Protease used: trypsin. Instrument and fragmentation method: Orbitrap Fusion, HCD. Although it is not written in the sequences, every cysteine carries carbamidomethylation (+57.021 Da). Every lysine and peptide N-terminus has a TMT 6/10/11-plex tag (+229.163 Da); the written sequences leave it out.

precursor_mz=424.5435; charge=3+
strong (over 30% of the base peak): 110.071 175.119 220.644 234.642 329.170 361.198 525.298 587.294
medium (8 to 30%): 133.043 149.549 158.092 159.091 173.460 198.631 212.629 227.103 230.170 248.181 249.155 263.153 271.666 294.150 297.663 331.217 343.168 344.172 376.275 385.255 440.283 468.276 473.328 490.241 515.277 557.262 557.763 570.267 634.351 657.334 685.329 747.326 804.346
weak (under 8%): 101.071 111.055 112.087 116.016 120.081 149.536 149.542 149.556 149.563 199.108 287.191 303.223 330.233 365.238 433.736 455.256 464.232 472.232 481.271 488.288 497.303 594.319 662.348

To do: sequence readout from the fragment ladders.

The precursor ion at m/z 424.5435 carries charge 3+, so its neutral mass is 1270.609 Da.

For the y series, read from the C-terminus and start from water plus a proton (19.018):
y1 175.119: +156.101 = R
y2 361.198: +186.079 = W
y3 490.241: +129.043 = E
y4 587.294: +97.053 = P
y5 747.326: +160.032 = C(+57.02)
y6 804.346: +57.020 = G
The last y ion falls 467.27 short of MH+, which corresponds to a gap that fits H + T, after taking off the terminal +229.16 (order open)

Starting from a proton (1.007), the b series reads from the N-terminus:
b1 331.217: +330.210 = T with the terminal +229.16
b2 468.276: +137.059 = H
b3 525.298: +57.022 = G
b4 685.329: +160.031 = C(+57.02)

Record: peptide THGCPEWR, matched; mass 1270.608 Da, calculated.

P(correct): 99%
Peak identities: [(110.071, "immonium H"), (112.087, "immonium R-NH3"), (133.043, "immonium C(cam)"), (158.092, "y1-NH3"), (159.091, "immonium W"), (175.119, "y1"), (199.108, "PE-CO internal"), (227.103, "PE internal"), (230.170, "whole tag"), (234.642, "b2++"), (263.153, "b3++"), (294.150, "y4++"), (303.223, "a1"), (331.217, "b1"), (343.168, "b4++"), (344.172, "y2-NH3"), (361.198, "y2"), (440.283, "a2"), (468.276, "b2"), (472.232, "y3-H2O"), (490.241, "y3"), (497.303, "a3"), (525.298, "b3"), (570.267, "y4-NH3"), (587.294, "y4"), (657.334, "a4"), (685.329, "b4"), (747.326, "y5"), (804.346, "y6")]